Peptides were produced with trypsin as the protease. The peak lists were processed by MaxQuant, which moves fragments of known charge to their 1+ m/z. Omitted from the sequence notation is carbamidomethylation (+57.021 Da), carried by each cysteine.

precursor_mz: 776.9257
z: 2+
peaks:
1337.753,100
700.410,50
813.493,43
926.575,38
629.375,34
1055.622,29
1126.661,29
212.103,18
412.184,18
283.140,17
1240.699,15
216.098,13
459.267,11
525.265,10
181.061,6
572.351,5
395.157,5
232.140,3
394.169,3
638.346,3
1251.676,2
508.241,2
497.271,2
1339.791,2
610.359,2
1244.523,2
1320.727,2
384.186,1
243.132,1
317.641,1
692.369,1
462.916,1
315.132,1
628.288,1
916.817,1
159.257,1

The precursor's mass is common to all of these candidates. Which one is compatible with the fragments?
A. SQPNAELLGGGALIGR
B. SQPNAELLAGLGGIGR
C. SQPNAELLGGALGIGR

B: SQPNAELLAGLGGIGR. Looking at matched b and y ions, we get 9 for A, 12 for B and 9 for C.

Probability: 0.99
Fragment annotation: 212.103 internal-PN, 216.098 b2, 232.140 y2, 243.132 internal-EL, 283.140 internal-PNA, 315.132 internal-NAE, 412.184 internal-PNAE, 459.267 y5, 525.265 internal-PNAEL, 572.351 y6, 629.375 y7, 638.346 internal-PNAELL, 700.410 y8, 813.493 y9, 926.575 y10, 1055.622 y11, 1126.661 y12, 1240.699 y13, 1320.727 y14-NH3, 1337.753 y14